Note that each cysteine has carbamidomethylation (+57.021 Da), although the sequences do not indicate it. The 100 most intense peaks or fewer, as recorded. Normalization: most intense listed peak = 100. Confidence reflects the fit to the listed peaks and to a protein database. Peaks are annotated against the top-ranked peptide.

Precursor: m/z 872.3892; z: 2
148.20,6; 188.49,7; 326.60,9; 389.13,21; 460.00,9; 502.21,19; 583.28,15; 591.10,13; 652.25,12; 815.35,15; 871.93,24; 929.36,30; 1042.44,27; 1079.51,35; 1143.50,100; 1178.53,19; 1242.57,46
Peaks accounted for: 652.25 y(6) | 929.36 y(8) +NY | 1042.44 y(9) +L | 1143.50 y(10) +T | 1242.57 y(11) +V | 389.13 b(4) | 502.21 b(5) +L
Best match: TDGDLVTLNYGGDM(ox)EK
Estimated probability: 90%
Next best: none
PTMs: oxidation on M14 | Calculated mass: 1742.7669 Da | Error: -1.7 ppm | Explained intensity: 62% | Order not shown by the fragments: T1-D4, N9-Y10, G11-K16

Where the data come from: The sample under study is from Drosophila melanogaster. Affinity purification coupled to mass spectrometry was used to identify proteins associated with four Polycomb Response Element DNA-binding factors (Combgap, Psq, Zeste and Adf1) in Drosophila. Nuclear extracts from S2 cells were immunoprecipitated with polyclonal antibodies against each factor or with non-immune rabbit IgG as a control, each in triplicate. Sample details: strain: S2 cells; material: nuclear extract; extract: immunoprecipitation eluate. enzyme=trypsin. MS instrument: Orbitrap Fusion Lumos.